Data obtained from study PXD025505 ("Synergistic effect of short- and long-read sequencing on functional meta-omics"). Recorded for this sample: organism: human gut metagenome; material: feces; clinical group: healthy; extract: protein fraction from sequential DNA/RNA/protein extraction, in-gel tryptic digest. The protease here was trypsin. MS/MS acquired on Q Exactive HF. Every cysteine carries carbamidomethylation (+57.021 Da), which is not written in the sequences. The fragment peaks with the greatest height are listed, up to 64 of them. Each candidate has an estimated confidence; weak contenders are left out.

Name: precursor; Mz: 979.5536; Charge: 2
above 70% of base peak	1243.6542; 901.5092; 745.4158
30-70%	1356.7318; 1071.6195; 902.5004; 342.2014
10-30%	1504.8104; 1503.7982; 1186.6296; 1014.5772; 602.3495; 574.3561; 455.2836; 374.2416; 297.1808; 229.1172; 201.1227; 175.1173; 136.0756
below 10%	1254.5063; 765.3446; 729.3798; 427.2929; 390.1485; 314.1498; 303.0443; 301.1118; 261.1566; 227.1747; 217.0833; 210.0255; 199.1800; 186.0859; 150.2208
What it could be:
  N[Deamidated]LILFLGDGLGVPTVTATR | confident
Calculated mass: 1957.0884 Da | Error: +2.2 ppm | Share of listed intensity explained: 75%
Peak labels:
mz,ion
745.4158,y_7
1243.6542,y_13
901.5092,y_9
1071.6195,y_11
1356.7318,y_14
342.2014,b_3
229.1172,b_2
455.2836,b_4
1186.6296,y_12
201.1227,a_2
602.3495,b_5
1503.7982,y_15
1014.5772,y_10
374.2416,internal ILF
175.1173,y_1
574.3561,a_5
261.1566,internal LF
227.1747,internal LI
199.1800,internal LI-CO